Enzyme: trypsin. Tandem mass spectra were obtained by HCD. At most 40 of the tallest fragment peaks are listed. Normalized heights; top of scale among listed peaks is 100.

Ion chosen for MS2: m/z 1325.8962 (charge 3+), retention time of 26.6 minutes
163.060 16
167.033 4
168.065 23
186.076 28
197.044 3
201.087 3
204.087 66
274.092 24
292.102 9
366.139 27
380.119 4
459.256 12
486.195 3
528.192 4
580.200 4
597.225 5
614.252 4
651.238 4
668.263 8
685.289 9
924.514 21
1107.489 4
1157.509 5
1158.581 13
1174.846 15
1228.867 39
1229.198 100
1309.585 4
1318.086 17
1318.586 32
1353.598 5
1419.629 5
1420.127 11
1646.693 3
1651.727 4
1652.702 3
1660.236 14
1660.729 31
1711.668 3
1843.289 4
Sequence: none found
Precursor neutral mass: 3974.667 Da